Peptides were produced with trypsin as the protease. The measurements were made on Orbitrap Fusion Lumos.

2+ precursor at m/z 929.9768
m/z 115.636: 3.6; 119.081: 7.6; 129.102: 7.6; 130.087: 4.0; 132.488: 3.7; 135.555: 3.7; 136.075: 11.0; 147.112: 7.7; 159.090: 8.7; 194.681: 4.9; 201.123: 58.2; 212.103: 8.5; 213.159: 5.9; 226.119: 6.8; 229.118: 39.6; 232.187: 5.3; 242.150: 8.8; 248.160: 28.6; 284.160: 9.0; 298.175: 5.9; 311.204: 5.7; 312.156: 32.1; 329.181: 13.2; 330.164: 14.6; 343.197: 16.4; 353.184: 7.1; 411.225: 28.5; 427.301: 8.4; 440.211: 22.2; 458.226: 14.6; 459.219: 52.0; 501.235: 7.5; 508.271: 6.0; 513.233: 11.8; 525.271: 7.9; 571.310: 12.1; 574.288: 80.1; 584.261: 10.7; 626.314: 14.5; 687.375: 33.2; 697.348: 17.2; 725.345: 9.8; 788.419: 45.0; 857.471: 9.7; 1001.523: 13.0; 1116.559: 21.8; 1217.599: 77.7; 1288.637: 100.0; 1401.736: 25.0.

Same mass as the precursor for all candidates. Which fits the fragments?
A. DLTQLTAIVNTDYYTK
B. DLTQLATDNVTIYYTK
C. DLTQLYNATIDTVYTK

Option B. Matched b and y ions by option: 11 for A, 15 for B and 9 for C.

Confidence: firm, 99%
Assignments: 147.112 [y1]; 248.160 [y2]; 411.225 [y3]; 574.288 [y4]; 687.375 [y5]; 788.419 [y6]; 1001.523 [y8]; 1116.559 [y9]; 1217.599 [y10]; 1288.637 [y11]; 1401.736 [y12]; 229.118 [b2]; 330.164 [b3]; 458.226 [b4]; 571.310 [b5]; 129.102 [y1-H2O]; 130.087 [y1-NH3]; 312.156 [b3-H2O]; 440.211 [b4-H2O]; 201.123 [a2]; 242.150 [internal-QL]; 343.197 [internal-LTQ]; 136.075 [imm Y]